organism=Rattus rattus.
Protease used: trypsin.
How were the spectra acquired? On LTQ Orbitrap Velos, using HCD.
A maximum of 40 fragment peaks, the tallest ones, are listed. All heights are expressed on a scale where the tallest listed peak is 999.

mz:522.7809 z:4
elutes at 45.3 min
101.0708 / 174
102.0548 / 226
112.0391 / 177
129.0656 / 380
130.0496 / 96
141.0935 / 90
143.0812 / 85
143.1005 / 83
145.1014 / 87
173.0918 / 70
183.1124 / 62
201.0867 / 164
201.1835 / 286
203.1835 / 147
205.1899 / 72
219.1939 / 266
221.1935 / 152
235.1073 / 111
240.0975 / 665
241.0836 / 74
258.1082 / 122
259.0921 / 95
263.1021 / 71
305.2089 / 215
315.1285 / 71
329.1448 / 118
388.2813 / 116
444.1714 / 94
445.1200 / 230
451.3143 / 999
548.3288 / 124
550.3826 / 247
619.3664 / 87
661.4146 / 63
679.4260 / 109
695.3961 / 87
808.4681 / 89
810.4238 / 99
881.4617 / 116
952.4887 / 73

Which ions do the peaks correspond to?
451.3143: y1 | 550.3826: y2 | 679.4260: y3 | 808.4681: y4 | 130.0496: b1 | 258.1082: b2 | 329.1448: b3 | 444.1714: b4 | 661.4146: y3-H2O | 240.0975: b2-H2O | 241.0836: b2-NH3 | 102.0548: a1 | 143.0812: internal AA | 173.0918: internal AE-CO | 201.0867: internal AE | 235.1073: internal DF-CO | 259.0921: internal EE | 263.1021: internal DF | 315.1285: internal QAD | 548.3288: internal DK[iTRAQ8plex] | 619.3664: internal DK[iTRAQ8plex]A | 695.3961: internal FDK[iTRAQ8plex] | 810.4238: internal DFDK[iTRAQ8plex] | 101.0708: Q immonium | 305.2089: cleaved tag

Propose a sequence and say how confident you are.
[Acetyl]-SQADFDK[iTRAQ8plex]AAEEVK[iTRAQ8plex] [very strong]

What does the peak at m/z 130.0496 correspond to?
m/z 130.0496 = b1; the first residue (S), charge 1+.

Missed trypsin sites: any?
Missed cleavage count: 1; located after K7.